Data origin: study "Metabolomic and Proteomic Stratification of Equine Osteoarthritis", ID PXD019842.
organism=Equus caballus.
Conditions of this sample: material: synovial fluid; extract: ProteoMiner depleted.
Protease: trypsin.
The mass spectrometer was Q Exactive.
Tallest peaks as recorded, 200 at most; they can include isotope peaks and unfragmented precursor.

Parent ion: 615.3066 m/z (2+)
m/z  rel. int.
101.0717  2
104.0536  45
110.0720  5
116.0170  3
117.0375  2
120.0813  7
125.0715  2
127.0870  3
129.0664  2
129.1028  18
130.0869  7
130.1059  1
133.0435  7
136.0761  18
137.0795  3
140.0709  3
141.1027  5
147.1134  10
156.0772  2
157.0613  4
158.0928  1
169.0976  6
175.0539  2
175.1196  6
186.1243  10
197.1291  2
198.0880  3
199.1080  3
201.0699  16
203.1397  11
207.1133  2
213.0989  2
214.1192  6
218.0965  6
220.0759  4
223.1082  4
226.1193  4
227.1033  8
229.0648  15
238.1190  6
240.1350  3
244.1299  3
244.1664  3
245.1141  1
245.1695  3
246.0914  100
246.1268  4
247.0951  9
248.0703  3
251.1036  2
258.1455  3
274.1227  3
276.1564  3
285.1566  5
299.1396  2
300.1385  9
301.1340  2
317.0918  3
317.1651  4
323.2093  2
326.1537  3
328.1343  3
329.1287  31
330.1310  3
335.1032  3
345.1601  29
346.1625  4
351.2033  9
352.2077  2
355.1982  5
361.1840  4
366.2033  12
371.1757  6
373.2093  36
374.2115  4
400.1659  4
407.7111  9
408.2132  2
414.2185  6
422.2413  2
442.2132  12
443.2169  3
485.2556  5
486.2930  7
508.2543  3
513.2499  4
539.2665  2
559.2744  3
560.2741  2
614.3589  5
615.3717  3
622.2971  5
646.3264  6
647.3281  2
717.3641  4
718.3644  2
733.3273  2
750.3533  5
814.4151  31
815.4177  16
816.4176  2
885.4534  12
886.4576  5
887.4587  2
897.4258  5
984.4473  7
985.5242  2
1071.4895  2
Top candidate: MNVAPAC(cam)LPEK
Posterior probability: 99%
Precursor error: +3.4 ppm
Share of listed intensity explained: 69%
Bond coverage: 9 of 10
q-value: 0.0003
Protein's organism: Equus caballus
Observed mass: 1228.599 Da
Fragment ions: 147.1134 (y1+), 276.1564 (y2+), 373.2093 (y3+), 486.2930 (y4+), 646.3264 (y5+), 717.3641 (y6+), 814.4151 (y7+), 407.7111 (y7++), 885.4534 (y8+), 246.0914 (b2+), 345.1601 (b3+), 513.2499 (b5+), 129.1028 (y1-H2O+), 130.0869 (y1-NH3+), 258.1455 (y2-H2O+), 355.1982 (y3-H2O+), 229.0648 (b2-NH3+), 328.1343 (b3-NH3+), 218.0965 (a2+), 317.1651 (a3+), 485.2556 (a5+), 141.1027 (int(AP-CO)), 169.0976 (int(AP)), 186.1243 (int(NV-CO)), 199.1080 (int(PE-CO)), 214.1192 (int(NV)), 227.1033 (int(PE)), 240.1350 (int(APA)), 246.1268 (int(C(cam)L-CO)), 274.1227 (int(C(cam)L)), 285.1566 (int(NVA)), 329.1287 (int(PAC(cam))), 371.1757 (int(C(cam)LP)), 400.1659 (int(APAC(cam))), 442.2132 (int(PAC(cam)L)), 539.2665 (int(PAC(cam)LP)), 104.0536 (immonium M), 133.0435 (immonium C(cam)), 130.1059 (y1-H2O+ iso1), 247.0951 (b2+ iso1), 330.1310 (int(PAC(cam)) iso1), 346.1625 (b3+ iso1), 374.2115 (y3+ iso1), 408.2132 (y7++ iso1), 443.2169 (int(PAC(cam)L) iso1), 647.3281 (y5+ iso1), 718.3644 (y6+ iso1), 815.4177 (y7+ iso1), 816.4176 (y7+ iso2), 886.4576 (y8+ iso1), 887.4587 (y8+ iso2)